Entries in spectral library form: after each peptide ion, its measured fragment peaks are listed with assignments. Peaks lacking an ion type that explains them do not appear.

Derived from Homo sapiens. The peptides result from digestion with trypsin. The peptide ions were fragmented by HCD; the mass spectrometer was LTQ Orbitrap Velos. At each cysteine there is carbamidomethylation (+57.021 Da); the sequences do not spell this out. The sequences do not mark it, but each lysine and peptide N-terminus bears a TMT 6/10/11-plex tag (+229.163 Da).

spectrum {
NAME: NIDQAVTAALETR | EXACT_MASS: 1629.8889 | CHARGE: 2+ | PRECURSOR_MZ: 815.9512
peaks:
{101.071, 12} <imm Q>
{102.055, 6} <imm E>
{112.087, 6} <imm R-NH3>
{158.092, 15} <y1-NH3>
{175.119, 40} <y1>
{183.113, 5} <int VT-H2O>
{201.123, 5} <int VT>
{230.170, 100} <intact tag>
{244.093, 7} <int DQ>
{244.129, 7} <int TAA>
{259.140, 11} <y2-NH3>
{276.167, 41} <y2>
{315.130, 8} <int DQA>
{316.218, 16} <a1>
{344.213, 44} <b1>
{429.302, 12} <a2>
{457.297, 9} <b2>
{572.324, 38} <b3>
{589.332, 5} <y5>
{672.387, 6} <a4>
{700.383, 23} <b4>
{743.426, 6} <a5>
{761.415, 8} <y7>
{771.420, 34} <b5>
{860.484, 7} <y8>
{870.489, 12} <b6>
{931.520, 7} <y9>
{971.535, 5} <b7>
{1042.546, 5} <y10-NH3>
{1059.579, 25} <y10>
{1113.609, 5} <b9>
{1174.606, 9} <y11>
{1287.689, 6} <y12>
}
Conf.: 0.99

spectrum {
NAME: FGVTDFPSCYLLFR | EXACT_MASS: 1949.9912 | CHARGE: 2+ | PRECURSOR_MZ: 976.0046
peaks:
{120.081, 24} <imm F>
{133.043, 10} <imm C(cam)>
{136.076, 20} <imm Y>
{158.092, 10} <y1-NH3>
{175.119, 30} <y1>
{230.170, 100} <intact tag>
{305.161, 9} <y2-NH3>
{327.112, 11} <int PSC-H2O>
{345.123, 14} <int PSC>
{349.244, 17} <a1>
{377.239, 15} <b1>
{418.245, 3} <y3-NH3>
{434.260, 27} <b2>
{435.273, 3} <y3>
{437.185, 6} <int CYL>
{505.334, 11} <a3>
{508.186, 15} <int PSCY>
{533.328, 12} <b3>
{621.270, 10} <int PSCYL>
{634.376, 5} <b4>
{734.354, 4} <int PSCYLL>
{749.403, 58} <b5>
{868.475, 7} <a6>
{896.471, 23} <b6>
{1055.534, 9} <y8>
{1080.559, 4} <b8>
{1202.603, 29} <y9>
}
Conf.: 0.99

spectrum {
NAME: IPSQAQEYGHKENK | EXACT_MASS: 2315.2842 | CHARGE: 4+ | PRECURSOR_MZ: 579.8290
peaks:
{101.071, 27} <imm Q>
{102.055, 10} <imm E>
{110.071, 66} <imm H>
{136.076, 19} <imm Y>
{230.170, 100} <intact tag>
{315.259, 26} <a1>
{343.254, 68} <b1>
{376.276, 25} <y1>
{488.813, 13} <y4 2+>
{490.319, 9} <y2>
{509.328, 22} <b3-H2O>
{527.339, 21} <b3>
{557.342, 10} <y5 2+>
{585.853, 16} <y6 2+>
{619.361, 13} <y3>
{627.403, 8} <a4>
{655.398, 26} <b4>
{667.384, 10} <y7 2+>
{726.435, 14} <b5>
{731.907, 5} <y8 2+>
{787.422, 6} <y9-NH3 2+>
}
Conf.: 0.99